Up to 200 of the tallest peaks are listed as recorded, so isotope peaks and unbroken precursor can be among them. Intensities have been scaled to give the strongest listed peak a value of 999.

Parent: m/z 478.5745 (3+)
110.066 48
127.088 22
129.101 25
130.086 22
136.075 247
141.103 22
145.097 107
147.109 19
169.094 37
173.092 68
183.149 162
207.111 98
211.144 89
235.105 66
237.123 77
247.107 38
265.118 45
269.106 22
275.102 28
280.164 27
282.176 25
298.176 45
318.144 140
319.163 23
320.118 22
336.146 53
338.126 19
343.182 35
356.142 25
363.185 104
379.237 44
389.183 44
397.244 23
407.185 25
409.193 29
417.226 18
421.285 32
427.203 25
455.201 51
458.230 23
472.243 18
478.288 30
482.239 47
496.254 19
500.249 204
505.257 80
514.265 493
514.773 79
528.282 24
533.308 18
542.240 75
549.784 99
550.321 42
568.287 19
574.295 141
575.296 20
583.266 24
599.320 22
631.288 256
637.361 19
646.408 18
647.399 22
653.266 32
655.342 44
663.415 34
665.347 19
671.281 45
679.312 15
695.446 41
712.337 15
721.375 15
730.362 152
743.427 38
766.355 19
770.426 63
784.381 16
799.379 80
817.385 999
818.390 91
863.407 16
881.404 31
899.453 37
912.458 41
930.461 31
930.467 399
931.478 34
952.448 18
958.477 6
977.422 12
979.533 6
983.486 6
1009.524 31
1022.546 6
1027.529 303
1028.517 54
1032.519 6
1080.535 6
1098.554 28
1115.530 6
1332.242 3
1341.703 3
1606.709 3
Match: ATYAPLSVMHSEK [99%]
PTMs: none | Monoisotopic mass: 1432.7021 Da | Precursor error: -0.3 ppm | Share of listed intensity explained: 74% | Order not shown by the fragments: A1-T2, S11-K13
Peak labels:
- 363.185: y3 +SEK
- 500.249: y4 +H
- 631.288: y5 +M
- 730.362: y6 +V
- 817.385: y7 +S
- 409.193: y7++
- 930.467: y8 +L
- 1027.529: y9 +P
- 514.265: y9++
- 1098.554: y10 +A
- 549.784: y10++
- 173.092: b2 +AT
- 407.185: b4 +YA
- 129.101: y1-H2O
- 130.086: y1-NH3
- 482.239: y4-H2O
- 712.337: y6-H2O
- 799.379: y7-H2O
- 912.458: y8-H2O
- 1009.524: y9-H2O
- 505.257: y9-H2O++
- 1080.535: y10-H2O
- 318.144: b3-H2O
- 389.183: b4-H2O
- 599.320: b6-H2O
- 145.097: a2
- 183.149: internal PL-CO
- 207.111: internal YA-CO
- 211.144: internal PL
- 235.105: internal YA
- 237.123: internal TY-CO
- 247.107: internal TY-H2O
- 265.118: internal TY
- 269.106: internal MH
- 280.164: internal PLS-H2O
- 298.176: internal PLS
- 397.244: internal PLSV
- 528.282: internal PLSVM
- 665.347: internal PLSVMH
- 136.075: immonium Y
- 818.390: y7 M+1
- 931.478: y8 M+1

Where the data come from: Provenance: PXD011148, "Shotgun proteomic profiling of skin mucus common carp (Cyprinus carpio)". The sample under study is from Cyprinus carpio. Sample details: material: skin mucus; treatment: non-exposed control; group: non-exposed control. The peptides result from digestion with trypsin. The spectra were recorded on TripleTOF 5600.